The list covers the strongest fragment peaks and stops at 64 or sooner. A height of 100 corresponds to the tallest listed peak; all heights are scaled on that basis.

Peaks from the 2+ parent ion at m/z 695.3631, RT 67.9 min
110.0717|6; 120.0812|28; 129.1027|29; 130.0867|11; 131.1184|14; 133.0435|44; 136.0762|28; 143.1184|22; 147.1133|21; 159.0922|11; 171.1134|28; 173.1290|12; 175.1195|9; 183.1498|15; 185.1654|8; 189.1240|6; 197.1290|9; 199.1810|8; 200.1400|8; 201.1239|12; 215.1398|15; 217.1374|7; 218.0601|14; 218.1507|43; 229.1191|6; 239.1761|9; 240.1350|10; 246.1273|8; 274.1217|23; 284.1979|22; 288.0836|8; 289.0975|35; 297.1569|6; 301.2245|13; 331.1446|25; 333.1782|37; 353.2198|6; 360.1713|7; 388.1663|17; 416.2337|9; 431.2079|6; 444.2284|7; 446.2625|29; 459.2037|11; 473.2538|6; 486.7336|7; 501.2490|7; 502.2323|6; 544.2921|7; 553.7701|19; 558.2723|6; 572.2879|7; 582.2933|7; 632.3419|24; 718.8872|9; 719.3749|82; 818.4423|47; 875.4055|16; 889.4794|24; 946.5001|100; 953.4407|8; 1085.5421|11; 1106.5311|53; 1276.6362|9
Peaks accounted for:
- y1-H2O, 129.1027
- y1-NH3, 130.0867
- C(cam) immonium, 133.0435
- a2, 143.1184
- y1, 147.1133
- W immonium, 159.0922
- b2, 171.1134
- y2-H2O, 200.1400
- y2-NH3, 201.1239
- internal-C(cam)G, 218.0601
- y2, 218.1507
- internal-LD, 229.1191
- internal-LC(cam)-CO, 246.1273
- internal-LC(cam), 274.1217
- b3, 284.1979
- internal-C(cam)GA, 289.0975
- internal-GLC(cam), 331.1446
- y3, 333.1782
- internal-GLC(cam)G, 388.1663
- a4, 416.2337
- b4, 444.2284
- y4, 446.2625
- a5, 473.2538
- b5, 501.2490
- internal-SWLD, 502.2323
- a6, 544.2921
- y10²⁺, 553.7701
- b6, 572.2879
- y5, 632.3419
- y6, 719.3749
- y7, 818.4423
- y8, 889.4794
- y9, 946.5001
- y10, 1106.5311
- y12, 1276.6362
Rank 1: LGLC(cam)GAVSWLDAK - 99%
Chemical formula: C62H100N16O18S | Precursor mass error: -0.4 ppm | Share of listed intensity explained: 74% | Backbone bonds with an ion: 12 of 12 | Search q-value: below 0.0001 | Residues whose order the peaks leave open: none

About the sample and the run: Proteomic stable isotope probing was used to identify active members of mouse cecal microbiota that assimilate carbon from glucose. Cecal microbiota were incubated anaerobically in deoxygenated M9 medium with 100% U-13C glucose, and proteins were analysed by metaproteomics to measure 13C incorporation. Conditions of this sample: organism: mouse cecal microbiota; treatment: 100% U-13C glucose labelling; medium: deoxygenated M9 medium with 0.3 g/L sodium thioglycolate; setting: anaerobic incubation. The proteins underwent trypsin digestion. The instrument was Orbitrap Fusion Lumos, and the fragmentation method was HCD.